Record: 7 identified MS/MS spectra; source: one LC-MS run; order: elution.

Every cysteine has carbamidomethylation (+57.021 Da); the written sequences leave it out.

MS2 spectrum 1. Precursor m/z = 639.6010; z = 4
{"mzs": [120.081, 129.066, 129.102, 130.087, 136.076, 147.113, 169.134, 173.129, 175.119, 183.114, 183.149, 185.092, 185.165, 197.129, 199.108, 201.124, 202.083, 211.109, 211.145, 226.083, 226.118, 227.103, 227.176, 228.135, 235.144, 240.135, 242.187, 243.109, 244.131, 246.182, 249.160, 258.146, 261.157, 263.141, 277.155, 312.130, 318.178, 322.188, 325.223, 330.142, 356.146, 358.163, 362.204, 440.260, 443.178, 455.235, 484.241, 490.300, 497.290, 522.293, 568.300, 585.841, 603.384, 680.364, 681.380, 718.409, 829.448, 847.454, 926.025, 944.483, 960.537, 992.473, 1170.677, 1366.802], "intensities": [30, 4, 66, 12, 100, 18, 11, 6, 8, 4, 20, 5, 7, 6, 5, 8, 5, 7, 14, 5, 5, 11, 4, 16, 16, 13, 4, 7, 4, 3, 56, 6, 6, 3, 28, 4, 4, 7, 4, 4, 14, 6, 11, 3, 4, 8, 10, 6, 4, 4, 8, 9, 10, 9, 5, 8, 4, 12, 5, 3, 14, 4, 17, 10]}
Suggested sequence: IYVQNSPEEKPVPIIEDLKTNK selected as M+1
Certainty: 98%
Not ruled out: none close
Matched intensity: 82%
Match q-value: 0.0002
Protein match: WD40 repeat domain-containing protein (TDE_2184, Q73KN3)
Position in protein: 452-473
Neutral mass: 2554.375 Da (M+1 peak)
Ion assignments:
m/z 136.076: imm. Y
m/z 129.102: y1-H2O
m/z 249.160: a2
m/z 277.155: b2
m/z 183.149: int. PI-CO
m/z 147.113: y1
m/z 1170.677: y10
m/z 235.144: int. YV-CO
m/z 228.135: int. VQ
m/z 211.145: int. PI
m/z 356.146: int. PEE
m/z 960.537: y8
m/z 240.135: int. EK-H2O
m/z 847.454: y7
m/z 130.087: y1-NH3
m/z 169.134: int. PV-CO
m/z 227.103: int. PE
m/z 362.204: y3
m/z 1366.802: y12
m/z 484.241: int. PEEK
m/z 603.384: y5
m/z 680.364: int. PEEKPV
m/z 585.841: y10^2
m/z 718.409: y6
m/z 568.300: int. PIIED
m/z 243.109: int. QN
m/z 358.163: int. IED
m/z 490.300: y4
m/z 261.157: y2
m/z 258.146: int. EK
m/z 197.129: int. PV
m/z 199.108: int. PE-CO
m/z 681.380: int. PIIEDL
m/z 202.083: int. NS
m/z 185.092: int. SP
m/z 227.176: int. II
m/z 242.187: int. LK
m/z 325.223: int. KPV
m/z 443.178: int. SPEE
m/z 829.448: y7-H2O
m/z 244.131: y2-NH3
m/z 330.142: int. QNS
m/z 312.130: int. QNS-H2O
m/z 263.141: int. YV

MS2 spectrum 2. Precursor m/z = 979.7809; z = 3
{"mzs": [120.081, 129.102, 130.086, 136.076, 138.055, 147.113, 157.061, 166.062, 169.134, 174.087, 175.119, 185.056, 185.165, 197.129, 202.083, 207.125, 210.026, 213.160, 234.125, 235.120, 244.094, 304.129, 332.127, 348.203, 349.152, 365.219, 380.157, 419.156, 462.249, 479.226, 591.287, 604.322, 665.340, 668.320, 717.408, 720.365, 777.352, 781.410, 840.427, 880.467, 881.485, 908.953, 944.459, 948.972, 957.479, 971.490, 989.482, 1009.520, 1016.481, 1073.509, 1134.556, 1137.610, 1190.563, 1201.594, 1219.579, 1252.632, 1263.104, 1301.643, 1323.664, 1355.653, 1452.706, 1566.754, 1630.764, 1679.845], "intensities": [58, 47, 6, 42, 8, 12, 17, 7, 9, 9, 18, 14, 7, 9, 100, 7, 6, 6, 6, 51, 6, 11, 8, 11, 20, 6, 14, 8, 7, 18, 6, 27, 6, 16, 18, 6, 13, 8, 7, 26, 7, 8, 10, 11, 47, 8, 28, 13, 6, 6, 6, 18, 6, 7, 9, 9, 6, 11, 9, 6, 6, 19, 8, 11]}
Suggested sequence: SNFSGSYTDPHINEADKEYLGAAFM(+15.99)R selected as M+1
Certainty: 90%
Not ruled out: none close
Matched intensity: 60%
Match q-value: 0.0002
Protein match: Outer membrane protein beta-barrel domain-containing protein (TDE_2567, Q73K24)
Position in protein: 33-58
Neutral mass: 2936.321 Da (M+1 peak)
Ion assignments:
m/z 202.083: b2
m/z 120.081: imm. F
m/z 957.479: y17-CH4SO^2
m/z 136.076: imm. Y
m/z 989.482: y17^2
m/z 604.322: y6-CH4SO
m/z 880.467: y8-CH4SO
m/z 349.152: b3
m/z 1566.754: y14-CH4SO
m/z 175.119: y1
m/z 1137.610: y10-CH4SO
m/z 717.408: y7-CH4SO
m/z 668.320: y6
m/z 185.056: b2-NH3
m/z 1679.845: y15-CH4SO
m/z 348.203: int. PHI
m/z 944.459: y8
m/z 1323.664: y12-CH4SO
m/z 174.087: a2
m/z 1252.632: y11-CH4SO
m/z 332.127: b3-NH3
m/z 781.410: y7
m/z 1630.764: y14
m/z 419.156: b4-NH3
m/z 1201.594: y10
m/z 462.249: int. PHIN
m/z 1452.706: y13-CH4SO
m/z 591.287: int. PHINE
m/z 1073.509: y9

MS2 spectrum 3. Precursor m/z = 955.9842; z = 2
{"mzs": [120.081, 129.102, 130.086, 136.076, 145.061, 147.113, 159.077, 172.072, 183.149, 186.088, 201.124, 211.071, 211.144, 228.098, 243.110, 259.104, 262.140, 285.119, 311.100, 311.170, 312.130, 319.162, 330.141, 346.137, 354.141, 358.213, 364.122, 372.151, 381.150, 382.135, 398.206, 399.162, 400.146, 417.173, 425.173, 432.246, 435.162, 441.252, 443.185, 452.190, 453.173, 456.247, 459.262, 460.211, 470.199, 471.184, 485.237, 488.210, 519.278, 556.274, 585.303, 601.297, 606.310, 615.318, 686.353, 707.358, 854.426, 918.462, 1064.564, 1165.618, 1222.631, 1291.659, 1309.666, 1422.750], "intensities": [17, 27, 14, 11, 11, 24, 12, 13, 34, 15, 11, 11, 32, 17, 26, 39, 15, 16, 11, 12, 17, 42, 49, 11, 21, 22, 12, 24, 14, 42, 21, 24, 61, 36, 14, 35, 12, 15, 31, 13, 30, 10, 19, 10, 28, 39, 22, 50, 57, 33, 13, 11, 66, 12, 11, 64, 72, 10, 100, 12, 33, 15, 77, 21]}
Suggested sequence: ASSGNAISGTPIFTSSLGDK selected as M+1
Certainty: 99%
Not ruled out: none close
Matched intensity: 75%
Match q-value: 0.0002
Protein match: OmpA family protein (TDE_2028, Q73L37)
Position in protein: 701-720
Neutral mass: 1909.954 Da (M+1 peak)
Ion assignments:
m/z 1064.564: y10
m/z 1309.666: y13
m/z 854.426: y8
m/z 606.310: y6
m/z 707.358: y7
m/z 400.146: b5-NH3
m/z 519.278: y5
m/z 488.210: b6
m/z 330.141: int. SGNA
m/z 319.162: y3
m/z 471.184: b6-NH3
m/z 259.104: int. SGN
m/z 417.173: b5
m/z 432.246: y4
m/z 183.149: int. PI-CO
m/z 1222.631: y12
m/z 211.144: int. PI
m/z 470.199: b6-H2O
m/z 129.102: y1-H2O
m/z 243.110: int. GNA
m/z 147.113: y1
m/z 399.162: b5-H2O
m/z 358.213: int. PIF
m/z 1422.750: y14
m/z 459.262: int. TPIF
m/z 228.098: b3-H2O
m/z 120.081: imm. F
m/z 285.119: b4-H2O
m/z 262.140: y2
m/z 1291.659: y13-H2O
m/z 186.088: int. NA
m/z 130.086: y1-NH3
m/z 172.072: int. GN
m/z 1165.618: y11
m/z 159.077: b2
m/z 346.137: int. SSGN
m/z 601.297: b7
m/z 201.124: int. IS
m/z 145.061: int. SG

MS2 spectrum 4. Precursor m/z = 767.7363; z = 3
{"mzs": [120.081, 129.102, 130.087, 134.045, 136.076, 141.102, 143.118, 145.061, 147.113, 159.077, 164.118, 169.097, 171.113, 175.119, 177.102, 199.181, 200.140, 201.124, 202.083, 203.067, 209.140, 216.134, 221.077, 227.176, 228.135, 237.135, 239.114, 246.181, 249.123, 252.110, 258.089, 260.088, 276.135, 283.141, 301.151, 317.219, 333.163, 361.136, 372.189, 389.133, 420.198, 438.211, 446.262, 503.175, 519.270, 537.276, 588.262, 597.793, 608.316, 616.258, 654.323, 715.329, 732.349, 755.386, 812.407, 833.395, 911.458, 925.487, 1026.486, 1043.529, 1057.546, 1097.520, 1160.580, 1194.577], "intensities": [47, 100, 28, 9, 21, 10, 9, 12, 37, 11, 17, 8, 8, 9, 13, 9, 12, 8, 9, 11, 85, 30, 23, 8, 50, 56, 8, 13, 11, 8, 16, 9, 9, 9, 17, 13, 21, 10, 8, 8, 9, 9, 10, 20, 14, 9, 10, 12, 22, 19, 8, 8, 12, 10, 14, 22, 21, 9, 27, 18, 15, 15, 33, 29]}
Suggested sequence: HVNSVAFGLSKPCMNIVEAVK selected as M+1
Certainty: 99%
Not ruled out: none close
Matched intensity: 54%
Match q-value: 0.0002
Protein match: HD domain protein (TDE_2279, Q73KD9)
Position in protein: 282-302
Neutral mass: 2300.187 Da (M+1 peak)
Ion assignments:
m/z 129.102: y1-H2O
m/z 209.140: a2
m/z 237.135: b2
m/z 120.081: imm. F
m/z 147.113: y1
m/z 1160.580: y10
m/z 130.087: y1-NH3
m/z 608.316: b6
m/z 333.163: b3-H2O
m/z 503.175: int. PCMN
m/z 616.258: int. PCMNI
m/z 301.151: int. VNS
m/z 519.270: b5-H2O
m/z 812.407: b8
m/z 246.181: y2
m/z 317.219: y3
m/z 446.262: y4
m/z 755.386: b7
m/z 283.141: int. VNS-H2O
m/z 925.487: b9
m/z 420.198: b4-H2O
m/z 537.276: b5
m/z 438.211: b4
m/z 276.135: int. AFG
m/z 372.189: int. NSVA
m/z 715.329: int. PCMNIV
m/z 389.133: int. PCM

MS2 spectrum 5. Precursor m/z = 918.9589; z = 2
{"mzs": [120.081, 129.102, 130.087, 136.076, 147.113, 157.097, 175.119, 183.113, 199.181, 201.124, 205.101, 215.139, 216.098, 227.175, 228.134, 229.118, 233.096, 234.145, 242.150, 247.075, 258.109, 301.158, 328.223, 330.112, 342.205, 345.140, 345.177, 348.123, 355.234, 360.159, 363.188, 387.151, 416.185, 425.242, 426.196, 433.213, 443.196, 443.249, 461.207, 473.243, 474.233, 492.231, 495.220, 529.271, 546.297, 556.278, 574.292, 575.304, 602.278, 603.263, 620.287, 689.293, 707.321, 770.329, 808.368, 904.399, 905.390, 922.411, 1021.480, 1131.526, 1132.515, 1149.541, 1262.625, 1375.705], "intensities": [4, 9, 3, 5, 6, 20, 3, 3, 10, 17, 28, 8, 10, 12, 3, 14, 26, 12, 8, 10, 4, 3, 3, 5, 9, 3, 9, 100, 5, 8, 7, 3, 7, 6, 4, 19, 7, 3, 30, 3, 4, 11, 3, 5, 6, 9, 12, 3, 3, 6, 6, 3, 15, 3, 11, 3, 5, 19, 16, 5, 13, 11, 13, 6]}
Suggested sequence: TMDILIQVNTSQEESK selected as M+1
Certainty: 99%
Not ruled out: none close
Matched intensity: 86%
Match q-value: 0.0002
Protein match: Pyridoxal phosphate homeostasis protein (TDE_2315, Q73KA4)
Position in protein: 149-164
Neutral mass: 1835.903 Da (M+1 peak)
Ion assignments:
m/z 348.123: b3
m/z 461.207: b4
m/z 205.101: a2
m/z 233.096: b2
m/z 433.213: a4
m/z 922.411: y8
m/z 201.124: int. DI-CO
m/z 1021.480: y9
m/z 707.321: y6
m/z 229.118: int. DI
m/z 1132.515: y10-NH3
m/z 1262.625: y11
m/z 227.175: int. IL
m/z 234.145: y2
m/z 574.292: b5
m/z 492.231: y4
m/z 1149.541: y10
m/z 808.368: y7
m/z 199.181: int. IL-CO
m/z 247.075: int. MD
m/z 216.098: int. NT
m/z 342.205: int. DIL
m/z 345.177: y3-H2O
m/z 556.278: b5-H2O
m/z 129.102: y1-H2O
m/z 360.159: int. MDI
m/z 242.150: int. IQ
m/z 443.196: b4-H2O
m/z 363.188: y3
m/z 603.263: y5-NH3
m/z 620.287: y5
m/z 1375.705: y12
m/z 546.297: a5
m/z 147.113: y1
m/z 355.234: int. LIQ
m/z 1131.526: y10-H2O
m/z 330.112: b3-H2O
m/z 905.390: y8-NH3
m/z 258.109: int. QE
m/z 228.134: int. QV
m/z 387.151: int. QEE
m/z 602.278: y5-H2O
m/z 130.087: y1-NH3
m/z 345.140: int. SQE
m/z 904.399: y8-H2O
m/z 473.243: int. MDIL

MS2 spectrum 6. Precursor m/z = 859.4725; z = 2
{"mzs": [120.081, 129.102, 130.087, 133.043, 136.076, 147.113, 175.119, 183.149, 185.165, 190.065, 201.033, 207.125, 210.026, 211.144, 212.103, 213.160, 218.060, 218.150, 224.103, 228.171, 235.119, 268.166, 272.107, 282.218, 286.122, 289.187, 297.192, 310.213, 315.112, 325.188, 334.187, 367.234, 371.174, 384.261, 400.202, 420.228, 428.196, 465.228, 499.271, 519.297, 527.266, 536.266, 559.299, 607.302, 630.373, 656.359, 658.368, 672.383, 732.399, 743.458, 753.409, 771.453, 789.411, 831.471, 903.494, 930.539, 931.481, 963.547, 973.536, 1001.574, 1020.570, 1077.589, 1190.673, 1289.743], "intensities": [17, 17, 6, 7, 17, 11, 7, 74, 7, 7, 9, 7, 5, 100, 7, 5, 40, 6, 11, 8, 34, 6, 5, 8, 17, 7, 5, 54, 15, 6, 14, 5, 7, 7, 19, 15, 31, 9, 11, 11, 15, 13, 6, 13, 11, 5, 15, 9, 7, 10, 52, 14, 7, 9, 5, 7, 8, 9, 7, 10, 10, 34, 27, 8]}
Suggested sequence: GCPLVIGGPLPHVMAAK selected as M+1
Certainty: 99%
Not ruled out: none close
Matched intensity: 51%
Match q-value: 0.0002
Protein match: Serine hydroxymethyltransferase (glyA, Q73JA7)
Position in protein: 317-333
Neutral mass: 1716.930 Da (M+1 peak)
Ion assignments:
m/z 310.213: int. PLV
m/z 753.409: y7
m/z 218.060: b2
m/z 1077.589: y11
m/z 428.196: b4
m/z 1190.673: y12
m/z 400.202: a4
m/z 129.102: y1-H2O
m/z 315.112: b3
m/z 527.266: b5
m/z 420.228: y4
m/z 334.187: int. PHV
m/z 536.266: int. PHVMA
m/z 607.302: int. PHVMAA
m/z 147.113: y1
m/z 519.297: y5
m/z 499.271: a5
m/z 1020.570: y10
m/z 963.547: y9
m/z 465.228: int. PHVM
m/z 1289.743: y13
m/z 190.065: a2
m/z 133.043: imm. C(cam)
m/z 371.174: int. CPL
m/z 212.103: int. GGP
m/z 289.187: y3
m/z 218.150: y2
m/z 130.087: y1-NH3
m/z 325.188: int. IGGP
m/z 268.166: int. GPL
m/z 656.359: y6

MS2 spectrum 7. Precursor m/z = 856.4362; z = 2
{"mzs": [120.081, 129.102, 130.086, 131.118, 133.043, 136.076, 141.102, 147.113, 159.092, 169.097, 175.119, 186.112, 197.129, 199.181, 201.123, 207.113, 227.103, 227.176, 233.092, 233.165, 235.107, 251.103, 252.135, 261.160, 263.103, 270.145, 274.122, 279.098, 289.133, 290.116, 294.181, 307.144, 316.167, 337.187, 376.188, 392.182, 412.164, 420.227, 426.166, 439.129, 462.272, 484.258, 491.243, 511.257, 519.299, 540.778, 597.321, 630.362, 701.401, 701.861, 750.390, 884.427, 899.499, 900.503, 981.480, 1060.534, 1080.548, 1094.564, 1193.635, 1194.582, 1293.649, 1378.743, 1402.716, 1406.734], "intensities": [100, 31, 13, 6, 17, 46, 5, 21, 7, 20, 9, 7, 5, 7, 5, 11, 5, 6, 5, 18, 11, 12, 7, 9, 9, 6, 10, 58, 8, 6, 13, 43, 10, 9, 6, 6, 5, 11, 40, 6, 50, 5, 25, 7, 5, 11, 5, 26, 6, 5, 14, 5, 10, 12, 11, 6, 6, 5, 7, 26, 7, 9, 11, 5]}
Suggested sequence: YDFIICPTAPAPAFK selected as M+1
Certainty: 99%
Not ruled out: none close
Matched intensity: 65%
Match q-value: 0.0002
Protein match: Glutamyl-tRNA(Gln) amidotransferase subunit A (gatA, Q73Q68)
Position in protein: 403-417
Neutral mass: 1710.858 Da (M+1 peak)
Ion assignments:
m/z 120.081: imm. F
m/z 279.098: b2
m/z 462.272: y4
m/z 136.076: imm. Y
m/z 426.166: b3
m/z 129.102: y1-H2O
m/z 630.362: y6
m/z 147.113: y1
m/z 169.097: int. AP
m/z 233.165: int. FI-CO
m/z 133.043: imm. C(cam)
m/z 130.086: y1-NH3
m/z 294.181: y2
m/z 900.503: y9 13C
m/z 251.103: a2
m/z 235.107: int. DF-CO
m/z 274.122: int. IC
m/z 899.499: y9
m/z 316.167: int. PAF
m/z 261.160: int. FI
m/z 263.103: int. DF
m/z 337.187: int. APAP
m/z 252.135: int. PTA-H2O
m/z 199.181: int. II-CO
m/z 376.188: int. DFI
m/z 227.176: int. II
m/z 270.145: int. PTA
m/z 701.401: y7
m/z 484.258: int. IICP
m/z 141.102: int. AP-CO

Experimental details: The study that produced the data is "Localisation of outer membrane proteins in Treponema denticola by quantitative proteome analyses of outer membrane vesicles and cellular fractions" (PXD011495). Source species: Treponema denticola ATCC 35405. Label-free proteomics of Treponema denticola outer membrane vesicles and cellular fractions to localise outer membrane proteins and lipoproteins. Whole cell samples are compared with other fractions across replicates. Sample conditions: strain: ATCC 35405. The digestion used trypsin. Instrument: Q Exactive, HCD.